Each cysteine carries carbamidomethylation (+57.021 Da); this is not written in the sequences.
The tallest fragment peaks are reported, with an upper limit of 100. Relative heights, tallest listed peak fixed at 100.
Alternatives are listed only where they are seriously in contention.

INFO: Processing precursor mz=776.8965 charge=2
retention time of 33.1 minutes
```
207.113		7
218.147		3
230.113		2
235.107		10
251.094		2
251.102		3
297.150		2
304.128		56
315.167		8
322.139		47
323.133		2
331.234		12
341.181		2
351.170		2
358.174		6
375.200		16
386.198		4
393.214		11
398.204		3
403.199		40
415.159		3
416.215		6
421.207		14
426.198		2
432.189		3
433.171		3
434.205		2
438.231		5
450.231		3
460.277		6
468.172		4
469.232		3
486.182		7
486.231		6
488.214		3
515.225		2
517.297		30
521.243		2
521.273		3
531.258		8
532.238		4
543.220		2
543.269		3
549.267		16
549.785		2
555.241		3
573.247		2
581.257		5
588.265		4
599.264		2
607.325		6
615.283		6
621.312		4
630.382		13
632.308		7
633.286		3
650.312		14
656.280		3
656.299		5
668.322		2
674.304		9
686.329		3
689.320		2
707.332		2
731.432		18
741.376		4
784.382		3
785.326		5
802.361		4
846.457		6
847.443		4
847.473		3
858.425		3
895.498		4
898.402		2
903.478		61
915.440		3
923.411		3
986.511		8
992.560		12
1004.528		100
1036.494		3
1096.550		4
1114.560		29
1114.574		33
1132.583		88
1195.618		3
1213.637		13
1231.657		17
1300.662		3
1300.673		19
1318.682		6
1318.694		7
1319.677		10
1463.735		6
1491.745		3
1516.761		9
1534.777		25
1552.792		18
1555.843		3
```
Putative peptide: AYSVQTGDTLGEIAK - 99%
Chemical formula: C67H109N17O25
Theoretical neutral mass: 1551.7781 Da
Matched intensity: 72%
Backbone bonds with an ion: 13 of 14
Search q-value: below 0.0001
Source protein: Cell division protein DipM (dipM, A0A0H3C9Q9)
Residues: 346-360
Protein's organism: Caulobacter vibrioides
Precursor neutral mass: 1551.778 Da
Residues whose order the peaks leave open: A14-K15
Matched peaks: 218.147 y2; 331.234 y3; 460.277 y4; 517.297 y5; 630.382 y6; 731.432 y7; 846.457 y8; 903.478 y9; 1004.528 y10; 1132.583 y11; 1231.657 y12; 1318.682 y13; 741.376 y14^2; 235.107 b2; 322.139 b3; 421.207 b4; 549.267 b5; 650.312 b6; 707.332 b7; 923.411 b9; 1036.494 b10; 986.511 y10-18; 1114.574 y11-18; 1213.637 y12-18; 607.325 y12-18^2; 1300.673 y13-18; 1463.735 y14-18; 304.128 b3-18; 403.199 b4-18; 531.258 b5-18; 532.238 b5-17; 632.308 b6-18; 633.286 b6-17; 689.320 b7-18; 207.113 a2; 393.214 a4; 521.273 a5; 1552.792 precursor; 230.113 int QT; 251.102 int YS; 315.167 int SVQ; 416.215 int SVQT

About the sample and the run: The sample material stems from Caulobacter vibrioides NA1000. Sample details: strain: NA1000; material: whole cells. Enzyme used for proteolysis: trypsin. Spectra from timsTOF Pro.